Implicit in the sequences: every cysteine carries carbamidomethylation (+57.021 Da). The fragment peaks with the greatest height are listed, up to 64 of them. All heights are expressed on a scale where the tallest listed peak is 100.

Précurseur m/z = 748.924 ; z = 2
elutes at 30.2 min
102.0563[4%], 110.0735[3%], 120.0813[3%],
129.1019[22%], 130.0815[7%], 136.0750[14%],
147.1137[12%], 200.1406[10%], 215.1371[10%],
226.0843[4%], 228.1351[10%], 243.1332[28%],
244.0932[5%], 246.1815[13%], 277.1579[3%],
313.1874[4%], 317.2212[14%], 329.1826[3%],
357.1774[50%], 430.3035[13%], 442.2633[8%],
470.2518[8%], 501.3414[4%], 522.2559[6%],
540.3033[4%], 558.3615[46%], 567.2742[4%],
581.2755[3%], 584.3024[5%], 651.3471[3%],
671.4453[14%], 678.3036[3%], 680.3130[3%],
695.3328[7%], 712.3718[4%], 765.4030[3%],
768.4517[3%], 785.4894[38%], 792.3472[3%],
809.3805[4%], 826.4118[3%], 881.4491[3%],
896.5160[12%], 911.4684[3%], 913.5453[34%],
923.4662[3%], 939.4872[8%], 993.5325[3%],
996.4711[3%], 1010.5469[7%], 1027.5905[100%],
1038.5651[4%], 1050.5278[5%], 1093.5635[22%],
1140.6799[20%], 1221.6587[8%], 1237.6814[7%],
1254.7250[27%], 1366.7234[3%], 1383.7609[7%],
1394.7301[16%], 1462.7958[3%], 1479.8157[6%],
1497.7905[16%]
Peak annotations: y1 = 147.1137, y2 = 246.1815, y3 = 317.2212, y4 = 430.3035, y5 = 501.3414, y6 = 558.3615, y7 = 671.4453, y8 = 785.4894, y9 = 913.5453, y10 = 1027.5905, y11 = 1140.6799, y12 = 1254.7250, y13 = 1383.7609, b2 = 243.1332, b3 = 357.1774, b4 = 470.2518, b5 = 584.3024, b6 = 712.3718, b7 = 826.4118, b8 = 939.4872, y1-H2O = 129.1019, y8-NH3 = 768.4517, y9-NH3 = 896.5160, y10-NH3 = 1010.5469, y12-NH3 = 1237.6814, y13-NH3 = 1366.7234, b5-NH3 = 567.2742, b6-NH3 = 695.3328, b7-NH3 = 809.3805, b10-NH3 = 1050.5278, a2 = 215.1371, a3 = 329.1826, a4 = 442.2633, int. NL-CO = 200.1406, int. EN-H2O = 226.0843, int. NL = 228.1351, int. EN = 244.0932, int. GALA = 313.1874, imm(E) = 102.0563
Proposed peptide: IENLNQNIGALAVK, high, 99%
Chemical formula: C65H113N19O21; Calculated mass: 1495.8358 Da; Intensity explained: 79%; Residues the ladder does not order: none

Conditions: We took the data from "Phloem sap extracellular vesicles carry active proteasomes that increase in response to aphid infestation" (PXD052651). Sample species: Cucumis melo var. momordica. Recorded for this sample: material: phloem sap extracellular vesicles. Peptides were generated by digestion with trypsin. The instrument in this experiment was TripleTOF 5600.